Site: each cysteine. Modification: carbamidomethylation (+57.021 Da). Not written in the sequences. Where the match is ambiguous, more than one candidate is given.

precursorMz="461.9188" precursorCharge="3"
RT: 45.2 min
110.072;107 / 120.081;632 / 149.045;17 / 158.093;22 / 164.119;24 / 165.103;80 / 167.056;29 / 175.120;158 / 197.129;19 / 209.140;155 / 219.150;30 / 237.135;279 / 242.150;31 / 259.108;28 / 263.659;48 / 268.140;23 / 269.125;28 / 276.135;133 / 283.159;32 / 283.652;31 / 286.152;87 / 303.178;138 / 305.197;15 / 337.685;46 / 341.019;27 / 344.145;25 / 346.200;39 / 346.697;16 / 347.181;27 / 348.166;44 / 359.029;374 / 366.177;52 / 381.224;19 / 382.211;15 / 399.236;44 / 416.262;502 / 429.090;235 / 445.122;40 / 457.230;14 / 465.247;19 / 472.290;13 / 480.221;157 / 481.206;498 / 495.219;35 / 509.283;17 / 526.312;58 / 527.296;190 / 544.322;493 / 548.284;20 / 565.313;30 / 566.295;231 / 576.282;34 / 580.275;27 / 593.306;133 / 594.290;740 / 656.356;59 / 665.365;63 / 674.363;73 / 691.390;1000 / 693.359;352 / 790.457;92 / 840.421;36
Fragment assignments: 175.12 (y1 +R), 303.18 (y2 +Q), 416.26 (y3 +L), 544.32 (y4 +Q), 691.39 (y5 +F), 346.20 (y5²⁺), 790.46 (y6 +V), 237.14 (b2 +HV), 366.18 (b3 +Q[Deamidated]), 481.21 (b4 +D), 594.29 (b5 +I), 693.36 (b6 +V), 347.18 (b6²⁺), 840.42 (b7 +F), 158.09 (y1-NH3), 286.15 (y2-NH3), 399.24 (y3-NH3), 526.31 (y4-H2O), 527.30 (y4-NH3), 674.36 (y5-NH3), 337.69 (y5-NH3²⁺), 348.17 (b3-H2O), 576.28 (b5-H2O), 209.14 (a2), 566.30 (a5), 665.37 (a6), 242.15 (internal QL), 276.14 (internal FQ), 344.15 (internal VQ[Deamidated]D), 457.23 (internal VQ[Deamidated]DI), 110.07 (imm(H)), 120.08 (imm(F))
Top candidate: HVQ[Deamidated]DIVFQLQR
Probability correct: 99%
Molecular formula: C62H98N18O18
Mass error: +2.8 ppm
Matched intensity: 80%
Protein: PRKCA-binding protein (PICK1, Q9NRD5)
Residues: 326-336
Taxon: Homo sapiens
Precursor neutral mass: 1382.735 Da
Order not shown by the fragments: H1-V2

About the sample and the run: Taxonomy: Homo sapiens. The peptides come from proteins digested with trypsin. MS2 fragmentation method: HCD.